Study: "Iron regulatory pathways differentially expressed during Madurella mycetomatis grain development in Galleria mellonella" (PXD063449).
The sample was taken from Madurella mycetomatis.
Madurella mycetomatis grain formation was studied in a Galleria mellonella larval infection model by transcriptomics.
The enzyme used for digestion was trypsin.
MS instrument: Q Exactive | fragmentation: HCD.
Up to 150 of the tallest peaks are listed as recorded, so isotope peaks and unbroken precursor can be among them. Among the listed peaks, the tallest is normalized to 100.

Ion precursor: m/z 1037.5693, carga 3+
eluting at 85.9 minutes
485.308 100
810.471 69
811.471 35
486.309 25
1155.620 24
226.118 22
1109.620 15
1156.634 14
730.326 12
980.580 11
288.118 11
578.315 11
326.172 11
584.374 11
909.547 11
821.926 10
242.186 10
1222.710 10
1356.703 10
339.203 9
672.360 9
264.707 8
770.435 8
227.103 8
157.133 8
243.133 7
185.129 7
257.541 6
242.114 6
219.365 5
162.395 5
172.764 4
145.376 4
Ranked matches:
- ALLKPSTSIEDLSTADFVIEAVPEVPQLK 90%
Modified residues: none | Chemical formula: C141H232N32O46 | Calculated mass: 3109.6798 Da | Intensity explained: 82% | Bonds covered: 10 of 28 | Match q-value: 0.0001 | From protein: 3-hydroxybutyryl-CoA dehydrogenase (MMYC01_208543, A0A175W2U3) | Observed mass: 3109.686 Da | Stretches of unproven order: A1-L2, L3-D11, L12-D16, F17-V18, P23-E24, P26-K29
Identified fragments: 485.308 (y4); 584.374 (y5); 810.471 (y7); 909.547 (y8); 980.580 (y9); 1109.620 (y10); 1222.710 (y11); 185.129 (b2); 1155.620 (b11); 578.315 (b11²⁺); 821.926 (b16²⁺); 242.186 (y2-H2O); 157.133 (a2); 226.118 (internal-PQ); 227.103 (internal-PE); 243.133 (internal-IE); 288.118 (internal-TAD); 326.172 (internal-VPE); 339.203 (internal-PQL); 486.309 (y4 isotope); 811.471 (y7 isotope)